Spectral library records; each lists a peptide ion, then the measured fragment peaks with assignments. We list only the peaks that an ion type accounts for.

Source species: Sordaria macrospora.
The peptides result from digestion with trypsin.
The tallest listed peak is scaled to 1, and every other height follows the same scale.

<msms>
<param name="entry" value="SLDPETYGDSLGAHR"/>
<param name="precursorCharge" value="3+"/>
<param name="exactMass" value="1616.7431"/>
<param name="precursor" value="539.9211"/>
<masses>1284.5857 1205.5564 1187.5337 1076.5099 1058.4983 975.4625 957.4421 812.3981 794.3942 755.3766 709.3136 663.2570 651.8044 640.3514 594.2740 553.3210 488.2354 443.1767 440.2351 423.2067 383.2136 342.1283 328.1496 324.1181 316.1490 312.1765 310.1385 298.1376 265.1172 237.1229 231.0966 229.1182 227.1021 213.0865 201.1228 199.1073 185.0919 175.1185 173.1281</masses>
<heights>0.037 0.113 0.025 0.445 0.038 0.375 0.011 0.478 0.012 0.083 0.010 0.042 0.072 0.237 0.013 0.081 0.010 0.059 0.340 0.010 0.040 0.084 0.100 0.029 0.109 0.066 0.053 0.010 0.019 0.052 0.019 0.030 0.186 0.109 0.302 0.111 0.075 0.098 1.000</heights>
<assignment>"y12-H2O" "y11" "y11-H2O" "y10" "y10-H2O" "y9" "y9-H2O" "y8" "y8-H2O" "y7" "y13²⁺" "int. PETYGD" "y12²⁺" "y6" "y11-H2O²⁺" "y5" "y9²⁺" "int. DPET" "y4" "y4-NH3" "y3" "int. DPE" "int. PET" "int. DPE-H2O" "b3" "y2" "int. PET-H2O" "b3-H2O" "int. TY" "int. TY-CO" "int. ET" "int. LD" "int. PE" "int. DP" "b2" "int. PE-CO" "int. DP-CO" "y1" "a2"</assignment>
</msms>
Conf.: 99%

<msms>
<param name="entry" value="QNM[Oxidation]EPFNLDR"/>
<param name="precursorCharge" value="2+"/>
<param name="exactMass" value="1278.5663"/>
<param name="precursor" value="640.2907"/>
<masses>1037.4639 973.4700 890.4365 872.4256 761.3937 744.3665 664.3429 631.2844 517.2719 502.1597 501.1751 500.2465 472.2568 403.2308 391.1285 390.1425 381.2018 373.1171 372.1338 359.1719 290.1461 277.0840 262.0871 259.0737 243.1085 226.0818 225.0974 175.1190 120.0807 101.0703</masses>
<heights>0.074 0.104 0.173 0.077 1.000 0.046 0.091 0.262 0.112 0.039 0.033 0.013 0.011 0.066 0.010 0.032 0.049 0.242 0.020 0.033 0.069 0.044 0.020 0.011 0.047 0.066 0.072 0.205 0.011 0.038</heights>
<assignment>"y8" "y8-CH4SO" "y7" "y7-H2O" "y6" "y6-NH3" "y5" "parent-H2O²⁺" "y4" "b4-NH3" "b4-H2O" "y4-NH3" "int. PFNL" "y3" "int. NM[Oxidation]E" "b3" "y6²⁺" "b3-NH3" "b3-H2O" "int. PFN" "y2" "int. M[Oxidation]E" "int. NM[Oxidation]" "int. M[Oxidation]E-H2O" "b2" "b2-NH3" "b2-H2O" "y1" "imm. F" "a1"</assignment>
</msms>
Conf.: 99%

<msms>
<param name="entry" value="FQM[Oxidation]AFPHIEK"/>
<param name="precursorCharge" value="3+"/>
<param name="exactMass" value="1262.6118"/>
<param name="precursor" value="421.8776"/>
<masses>1098.5272 924.4941 841.4567 770.4144 623.3507 526.2989 494.2085 477.2469 389.2405 366.1465 348.2040 312.1790 276.1335 259.1078 258.1451 147.1125 130.0860 129.1023 120.0809 110.0715</masses>
<heights>0.029 0.043 0.056 0.067 0.386 0.088 0.033 0.051 0.077 0.033 0.045 0.080 0.059 0.049 0.059 0.151 0.082 0.132 1.000 0.062</heights>
<assignment>"y9-H2O" "y8-CH4SO" "y7" "y6" "y5" "y4" "b4" "int. PHIE" "y3" "int. M[Oxidation]AF" "int. PHI" "y5²⁺" "b2" "b2-NH3" "y2-H2O" "y1" "y1-NH3" "y1-H2O" "imm. F" "imm. H"</assignment>
</msms>
Conf.: 99%

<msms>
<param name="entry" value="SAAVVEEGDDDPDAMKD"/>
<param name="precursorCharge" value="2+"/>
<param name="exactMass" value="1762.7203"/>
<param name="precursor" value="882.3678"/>
<masses>1534.6160 1435.5505 1336.4839 1318.4734 1207.4407 1189.4314 1078.3988 1021.3828 906.3491 791.3224 676.2963 658.2828 579.2446 557.2936 543.2583 539.2816 464.2169 428.2493 415.1644 410.2391 400.2538 393.1790 358.1602 329.1812 311.1710 301.1866 284.1240 270.1805 262.1399 260.1422 245.1126 242.1499 230.1132 229.1181 212.1032 201.1233 199.1440 171.1492 171.1126 159.0761 143.1177 131.0815</masses>
<heights>0.078 0.641 0.625 0.264 0.398 0.122 0.514 0.094 0.116 0.141 0.980 0.033 0.030 0.047 0.106 0.048 0.116 0.149 0.069 0.075 0.066 0.092 0.039 0.657 0.109 0.327 0.083 0.039 0.201 0.038 0.026 0.034 1.000 0.074 0.027 0.028 0.047 0.049 0.063 0.296 0.085 0.077</heights>
<assignment>"y14" "y13" "y12" "y12-H2O" "y11" "y11-H2O" "y10" "y9" "y8" "y7" "y6" "y6-H2O" "y5" "b6" "int. PDAMK" "b6-H2O" "y4" "b5" "int. PDAM" "b5-H2O" "a5" "y3" "int. VEE" "b4" "b4-H2O" "a4" "int. PDA" "int. AVV" "y2" "int. MK" "y2-NH3" "int. AAV" "b3" "int. VE" "b3-H2O" "int. VE-CO" "int. VV" "int. VV-CO" "int. AV" "b2" "int. AV-CO" "a2"</assignment>
</msms>
Conf.: 99%

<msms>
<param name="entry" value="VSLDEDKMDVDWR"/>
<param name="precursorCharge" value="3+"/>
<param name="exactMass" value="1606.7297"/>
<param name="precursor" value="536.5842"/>
<masses>1421.6316 1308.5383 1193.5247 1064.4834 1033.4558 949.4609 821.3607 754.8389 690.3188 654.7769 588.2580 575.2936 490.1923 476.2259 475.2260 473.1845 373.1737 361.1973 360.1041 344.1749 337.1487 316.1491 245.0758 244.1283 229.1187 217.0815 201.1232 187.1074 183.1122 175.1188 173.1282 169.0965 159.1129 158.0928</masses>
<heights>0.075 0.055 0.020 0.111 0.018 0.116 0.325 0.089 0.208 0.050 0.023 0.116 0.010 0.072 0.011 0.016 0.013 1.000 0.038 0.022 0.012 0.039 0.044 0.036 0.052 0.022 0.086 0.145 0.012 0.102 0.162 0.014 0.180 0.015</heights>
<assignment>"y11" "y10" "y9" "y8" "b9" "y7" "y6" "y12²⁺" "y5" "y10²⁺" "y9-H2O²⁺" "y4" "int. DKMD" "y3" "y7²⁺" "int. LDED" "int. EDK" "y2" "int. DED" "y2-NH3" "y5-NH3²⁺" "int. SLD" "int. DE" "int. DK" "int. LD" "int. DE-CO" "int. SL" "b2" "int. SL-H2O" "y1" "int. SL-CO" "b2-H2O" "a2" "y1-NH3"</assignment>
</msms>
Conf.: 99%